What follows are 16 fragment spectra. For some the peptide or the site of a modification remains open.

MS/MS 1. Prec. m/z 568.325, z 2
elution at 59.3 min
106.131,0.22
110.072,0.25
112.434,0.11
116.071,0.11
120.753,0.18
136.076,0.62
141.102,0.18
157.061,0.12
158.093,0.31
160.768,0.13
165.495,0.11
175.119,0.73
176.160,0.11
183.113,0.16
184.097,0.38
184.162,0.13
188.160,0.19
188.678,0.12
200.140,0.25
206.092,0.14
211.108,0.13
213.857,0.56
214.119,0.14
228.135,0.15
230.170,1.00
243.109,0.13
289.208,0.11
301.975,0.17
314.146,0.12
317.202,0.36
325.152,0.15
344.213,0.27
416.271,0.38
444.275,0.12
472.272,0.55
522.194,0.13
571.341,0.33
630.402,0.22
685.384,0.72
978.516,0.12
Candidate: [TMT6plex]-NQVNIYR
P(correct): 55%
Other possibilities: other, probability 45%
Peak identities: [(175.119, "y1"), (344.213, "b1"), (472.272, "b2"), (571.341, "b3"), (685.384, "b4"), (158.093, "y1-NH3"), (444.275, "a2"), (136.076, "imm. Y"), (230.170, "cleaved tag")]

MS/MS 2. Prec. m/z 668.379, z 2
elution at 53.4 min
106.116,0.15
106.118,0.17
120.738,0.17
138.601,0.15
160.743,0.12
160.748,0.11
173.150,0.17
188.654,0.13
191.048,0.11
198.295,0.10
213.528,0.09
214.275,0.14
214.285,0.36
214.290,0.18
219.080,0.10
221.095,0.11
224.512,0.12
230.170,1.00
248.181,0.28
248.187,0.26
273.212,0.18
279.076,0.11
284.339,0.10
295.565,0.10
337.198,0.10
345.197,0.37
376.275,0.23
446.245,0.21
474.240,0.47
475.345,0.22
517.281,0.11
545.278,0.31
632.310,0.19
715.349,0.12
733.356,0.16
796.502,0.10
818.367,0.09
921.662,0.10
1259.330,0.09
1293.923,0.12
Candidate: [TMT6plex]-DEASTQVK[TMT6plex]
P(correct): 95%
Species: Drosophila melanogaster
Order not shown by the fragments: none
Peak identities: [(376.275, "y1"), (475.345, "y2"), (345.197, "b1"), (474.240, "b2"), (545.278, "b3"), (632.310, "b4"), (733.356, "b5"), (715.349, "b5-H2O"), (446.245, "a2"), (517.281, "a3"), (230.170, "cleaved tag")]

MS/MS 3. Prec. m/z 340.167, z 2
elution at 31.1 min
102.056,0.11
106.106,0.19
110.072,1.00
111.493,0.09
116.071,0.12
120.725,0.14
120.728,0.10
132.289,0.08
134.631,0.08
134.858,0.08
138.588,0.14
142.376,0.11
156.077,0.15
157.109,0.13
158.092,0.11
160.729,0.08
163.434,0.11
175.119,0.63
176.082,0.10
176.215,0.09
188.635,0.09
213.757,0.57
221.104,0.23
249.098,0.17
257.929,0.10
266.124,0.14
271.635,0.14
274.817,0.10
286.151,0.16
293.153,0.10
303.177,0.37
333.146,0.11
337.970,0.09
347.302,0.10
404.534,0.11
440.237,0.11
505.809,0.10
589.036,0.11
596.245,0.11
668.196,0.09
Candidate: no confident match

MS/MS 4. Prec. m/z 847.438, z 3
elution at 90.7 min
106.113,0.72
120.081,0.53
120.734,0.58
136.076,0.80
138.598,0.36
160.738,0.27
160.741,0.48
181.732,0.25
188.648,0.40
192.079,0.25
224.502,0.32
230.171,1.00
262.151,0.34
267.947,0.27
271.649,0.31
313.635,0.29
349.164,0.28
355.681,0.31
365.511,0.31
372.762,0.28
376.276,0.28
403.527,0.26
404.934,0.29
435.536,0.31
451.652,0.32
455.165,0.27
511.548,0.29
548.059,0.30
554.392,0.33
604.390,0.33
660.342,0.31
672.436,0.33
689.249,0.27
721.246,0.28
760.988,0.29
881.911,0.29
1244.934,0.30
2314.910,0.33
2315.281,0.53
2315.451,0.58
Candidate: no peptide assigned

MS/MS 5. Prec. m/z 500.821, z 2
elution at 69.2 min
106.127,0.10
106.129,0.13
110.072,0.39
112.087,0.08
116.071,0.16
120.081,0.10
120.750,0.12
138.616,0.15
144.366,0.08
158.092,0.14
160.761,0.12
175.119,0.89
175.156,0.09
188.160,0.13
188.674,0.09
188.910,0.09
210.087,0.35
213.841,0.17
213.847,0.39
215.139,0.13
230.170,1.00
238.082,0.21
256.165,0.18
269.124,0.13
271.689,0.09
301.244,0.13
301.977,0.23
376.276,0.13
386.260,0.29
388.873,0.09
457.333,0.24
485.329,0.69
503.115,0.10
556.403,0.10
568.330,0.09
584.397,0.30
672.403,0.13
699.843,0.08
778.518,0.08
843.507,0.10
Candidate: [TMT6plex]-VGVVLER
P(correct): 75%
Other possibilities: other, probability 25%
Peak identities: [(175.119, "y1"), (672.403, "y6"), (386.260, "b2"), (485.329, "b3"), (584.397, "b4"), (158.092, "y1-NH3"), (301.244, "a1"), (457.333, "a3"), (556.403, "a4"), (256.165, "int. GVV"), (112.087, "imm. R-NH3"), (230.170, "cleaved tag")]

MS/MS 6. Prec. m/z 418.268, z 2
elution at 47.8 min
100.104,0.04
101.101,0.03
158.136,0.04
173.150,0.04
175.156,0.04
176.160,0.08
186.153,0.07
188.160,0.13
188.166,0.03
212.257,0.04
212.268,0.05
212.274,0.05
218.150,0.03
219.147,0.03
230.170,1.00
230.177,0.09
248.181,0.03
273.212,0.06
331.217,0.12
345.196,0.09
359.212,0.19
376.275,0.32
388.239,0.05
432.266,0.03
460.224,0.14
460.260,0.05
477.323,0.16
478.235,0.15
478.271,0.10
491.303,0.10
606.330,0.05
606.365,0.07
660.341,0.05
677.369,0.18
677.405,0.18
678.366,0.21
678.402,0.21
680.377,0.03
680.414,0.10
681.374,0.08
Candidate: no peptide assigned

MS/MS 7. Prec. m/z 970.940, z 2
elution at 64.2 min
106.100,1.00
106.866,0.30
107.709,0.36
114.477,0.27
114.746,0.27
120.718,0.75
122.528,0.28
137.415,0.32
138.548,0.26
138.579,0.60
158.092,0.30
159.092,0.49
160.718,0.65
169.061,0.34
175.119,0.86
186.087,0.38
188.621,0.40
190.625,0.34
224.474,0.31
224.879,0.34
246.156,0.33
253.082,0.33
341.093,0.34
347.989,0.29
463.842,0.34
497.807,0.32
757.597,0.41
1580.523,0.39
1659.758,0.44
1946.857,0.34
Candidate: unidentified

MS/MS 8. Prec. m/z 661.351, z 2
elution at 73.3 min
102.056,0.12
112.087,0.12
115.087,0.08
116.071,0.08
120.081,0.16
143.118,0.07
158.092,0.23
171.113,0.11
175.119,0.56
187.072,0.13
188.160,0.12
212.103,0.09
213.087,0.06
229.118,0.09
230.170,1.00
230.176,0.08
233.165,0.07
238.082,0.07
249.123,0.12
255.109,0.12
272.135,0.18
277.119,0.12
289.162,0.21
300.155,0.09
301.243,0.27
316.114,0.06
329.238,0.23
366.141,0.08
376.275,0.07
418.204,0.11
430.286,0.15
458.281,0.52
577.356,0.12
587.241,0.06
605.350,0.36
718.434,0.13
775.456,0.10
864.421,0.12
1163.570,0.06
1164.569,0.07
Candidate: [TMT6plex]-VELPSYNDR
P(correct): 35%
Other possibilities: other, probability 65%
Peak identities: [(175.119, "y1"), (864.421, "y7"), (329.238, "b1"), (458.281, "b2"), (158.092, "y1-NH3"), (272.135, "y2-H2O"), (301.243, "a1"), (430.286, "a2"), (102.056, "imm. E"), (112.087, "imm. R-NH3"), (230.170, "cleaved tag")]

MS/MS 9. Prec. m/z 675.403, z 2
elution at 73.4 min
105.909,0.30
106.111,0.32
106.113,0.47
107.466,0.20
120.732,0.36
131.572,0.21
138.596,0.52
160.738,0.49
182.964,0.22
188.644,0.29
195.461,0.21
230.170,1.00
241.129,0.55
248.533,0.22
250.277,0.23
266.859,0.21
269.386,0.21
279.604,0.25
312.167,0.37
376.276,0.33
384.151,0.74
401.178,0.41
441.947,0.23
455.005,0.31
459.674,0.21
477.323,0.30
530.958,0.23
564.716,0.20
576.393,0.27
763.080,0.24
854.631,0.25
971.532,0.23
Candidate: not identified

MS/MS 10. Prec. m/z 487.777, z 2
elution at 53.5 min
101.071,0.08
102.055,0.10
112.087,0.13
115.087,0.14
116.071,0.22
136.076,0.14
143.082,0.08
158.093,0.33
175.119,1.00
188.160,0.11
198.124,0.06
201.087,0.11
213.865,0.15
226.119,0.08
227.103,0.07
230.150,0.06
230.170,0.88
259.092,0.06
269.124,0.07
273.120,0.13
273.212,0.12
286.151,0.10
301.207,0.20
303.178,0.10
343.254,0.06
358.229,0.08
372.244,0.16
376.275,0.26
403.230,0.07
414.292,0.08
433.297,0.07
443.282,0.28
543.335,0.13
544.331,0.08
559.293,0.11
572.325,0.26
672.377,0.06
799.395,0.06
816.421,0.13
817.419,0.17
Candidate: [TMT6plex]-AAAEIDR
P(correct): 30%
Other possibilities: [TMT6plex]-AAAELDR, probability 30%; other, probability 40%
Leucine and isoleucine cannot be told apart here.
Peak identities for the first candidate: [(175.119, "y1"), (403.230, "y3"), (301.207, "b1"), (372.244, "b2"), (443.282, "b3"), (572.325, "b4"), (158.093, "y1-NH3"), (273.120, "y2-NH3"), (273.212, "a1"), (544.331, "a4"), (102.055, "imm. E"), (112.087, "imm. R-NH3"), (230.170, "cleaved tag")]

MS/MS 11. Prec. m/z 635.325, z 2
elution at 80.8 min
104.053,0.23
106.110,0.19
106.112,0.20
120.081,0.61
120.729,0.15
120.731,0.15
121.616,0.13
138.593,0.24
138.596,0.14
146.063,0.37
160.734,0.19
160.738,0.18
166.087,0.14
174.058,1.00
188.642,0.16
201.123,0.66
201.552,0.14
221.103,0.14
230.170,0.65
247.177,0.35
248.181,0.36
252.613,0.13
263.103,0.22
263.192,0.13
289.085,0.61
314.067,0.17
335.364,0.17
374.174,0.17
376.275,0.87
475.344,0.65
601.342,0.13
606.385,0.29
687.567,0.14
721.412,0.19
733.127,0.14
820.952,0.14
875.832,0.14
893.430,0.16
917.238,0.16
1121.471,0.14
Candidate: [Acetyl]-MDIFDMVK[TMT6plex]
P(correct): 90%
Order not shown by the fragments: I3-F4
Peak identities: [(376.275, "y1"), (475.344, "y2"), (606.385, "y3"), (721.412, "y4"), (174.058, "b1"), (289.085, "b2"), (146.063, "a1"), (374.174, "a3"), (263.103, "int. FD"), (104.053, "imm. M"), (120.081, "imm. F"), (230.170, "cleaved tag")]

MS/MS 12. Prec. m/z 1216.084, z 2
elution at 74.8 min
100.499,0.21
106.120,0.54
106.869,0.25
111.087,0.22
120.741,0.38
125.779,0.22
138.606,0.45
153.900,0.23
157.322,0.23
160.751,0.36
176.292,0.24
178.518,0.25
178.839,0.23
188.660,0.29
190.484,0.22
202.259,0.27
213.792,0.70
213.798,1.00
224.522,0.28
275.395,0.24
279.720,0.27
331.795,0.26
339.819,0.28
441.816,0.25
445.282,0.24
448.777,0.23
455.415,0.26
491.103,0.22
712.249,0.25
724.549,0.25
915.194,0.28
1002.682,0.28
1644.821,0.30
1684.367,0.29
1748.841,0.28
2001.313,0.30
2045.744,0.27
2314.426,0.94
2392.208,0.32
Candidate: unassigned

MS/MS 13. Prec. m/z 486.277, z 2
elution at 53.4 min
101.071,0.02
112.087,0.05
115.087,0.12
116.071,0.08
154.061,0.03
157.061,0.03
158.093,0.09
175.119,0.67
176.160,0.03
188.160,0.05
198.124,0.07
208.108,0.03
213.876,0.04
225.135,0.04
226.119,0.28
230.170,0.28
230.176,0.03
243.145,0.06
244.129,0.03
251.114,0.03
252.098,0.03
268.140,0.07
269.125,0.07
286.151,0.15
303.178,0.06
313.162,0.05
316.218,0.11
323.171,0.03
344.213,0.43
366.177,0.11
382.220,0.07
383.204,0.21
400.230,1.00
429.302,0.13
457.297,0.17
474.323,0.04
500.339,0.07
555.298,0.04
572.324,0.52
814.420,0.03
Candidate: [TMT6plex]-SPASPQR
P(correct): 25%
Other possibilities: other, probability 75%
Peak identities: [(175.119, "y1"), (303.178, "y2"), (400.230, "y3"), (572.324, "b4"), (158.093, "y1-NH3"), (286.151, "y2-NH3"), (382.220, "y3-H2O"), (383.204, "y3-NH3"), (457.297, "a3"), (198.124, "int. PQ-CO"), (226.119, "int. PQ"), (101.071, "imm. Q"), (112.087, "imm. R-NH3"), (230.170, "cleaved tag")]

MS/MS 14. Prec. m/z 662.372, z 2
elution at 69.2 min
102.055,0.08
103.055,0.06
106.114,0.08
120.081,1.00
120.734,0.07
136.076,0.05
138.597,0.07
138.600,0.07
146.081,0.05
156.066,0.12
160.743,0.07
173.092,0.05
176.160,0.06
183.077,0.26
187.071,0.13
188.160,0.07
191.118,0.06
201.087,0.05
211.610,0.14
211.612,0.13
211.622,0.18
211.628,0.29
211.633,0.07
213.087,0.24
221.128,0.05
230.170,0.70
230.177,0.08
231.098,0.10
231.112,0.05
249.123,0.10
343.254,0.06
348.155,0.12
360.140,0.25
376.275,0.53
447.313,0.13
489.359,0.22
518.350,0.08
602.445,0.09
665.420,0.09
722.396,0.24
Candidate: [Acetyl]-SAFTDSALLK[TMT6plex]
P(correct): 65%
Other possibilities: other, probability 35%
Peak identities: [(376.275, "y1"), (489.359, "y2"), (602.445, "y3"), (201.087, "b2"), (348.155, "b3"), (183.077, "b2-H2O"), (102.055, "a1"), (173.092, "a2"), (120.081, "imm. F"), (230.170, "cleaved tag")]

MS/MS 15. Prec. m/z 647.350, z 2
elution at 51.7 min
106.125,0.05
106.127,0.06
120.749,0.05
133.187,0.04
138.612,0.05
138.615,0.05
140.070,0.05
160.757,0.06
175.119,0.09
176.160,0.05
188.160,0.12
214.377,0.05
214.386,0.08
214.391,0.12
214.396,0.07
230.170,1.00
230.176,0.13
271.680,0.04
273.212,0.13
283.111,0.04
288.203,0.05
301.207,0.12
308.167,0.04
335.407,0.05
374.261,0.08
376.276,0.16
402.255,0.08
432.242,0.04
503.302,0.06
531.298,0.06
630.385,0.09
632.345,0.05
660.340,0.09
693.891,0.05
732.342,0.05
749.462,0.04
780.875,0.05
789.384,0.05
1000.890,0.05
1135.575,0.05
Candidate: [TMT6plex]-ATEEEEK[TMT6plex]
P(correct): 85%
Other possibilities: other, probability 15%
Species: Drosophila melanogaster
Order not shown by the fragments: none
Peak identities: [(376.276, "y1"), (301.207, "b1"), (402.255, "b2"), (531.298, "b3"), (660.340, "b4"), (789.384, "b5"), (273.212, "a1"), (374.261, "a2"), (503.302, "a3"), (632.345, "a4"), (230.170, "cleaved tag")]

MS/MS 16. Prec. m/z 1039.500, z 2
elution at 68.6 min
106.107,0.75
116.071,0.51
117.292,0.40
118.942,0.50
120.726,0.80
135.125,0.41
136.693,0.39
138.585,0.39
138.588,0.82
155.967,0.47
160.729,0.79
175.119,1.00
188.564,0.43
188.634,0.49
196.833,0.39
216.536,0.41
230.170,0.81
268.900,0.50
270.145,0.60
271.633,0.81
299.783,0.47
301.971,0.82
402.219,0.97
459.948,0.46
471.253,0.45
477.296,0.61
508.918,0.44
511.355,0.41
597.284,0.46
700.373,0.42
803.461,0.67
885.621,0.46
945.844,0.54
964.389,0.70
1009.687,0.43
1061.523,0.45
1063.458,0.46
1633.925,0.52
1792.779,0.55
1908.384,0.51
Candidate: [TMT6plex]-GDGTC[Carbamidomethyl]EDVPDSSIVIER
P(correct): 90%
Species: Drosophila melanogaster
Order not shown by the fragments: G1-D2, G3-D7, P9-D10, S11-E16
Peak identities: [(175.119, "y1"), (803.461, "y7"), (402.219, "b2"), (964.389, "b7"), (1063.458, "b8"), (230.170, "cleaved tag")]

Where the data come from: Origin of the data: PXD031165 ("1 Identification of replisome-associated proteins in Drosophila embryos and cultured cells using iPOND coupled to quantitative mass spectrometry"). Taxon: Drosophila melanogaster. Sample conditions: material: whole embryos; time: 3-5 h after egg laying (post-MZT); extract: iPOND streptavidin pull-down of EdU-labelled nascent chromatin; multiplexed conditions: EdU pulse and thymidine chase replicates. Peptides were generated by digestion with trypsin. For these spectra the fragmentation method was HCD.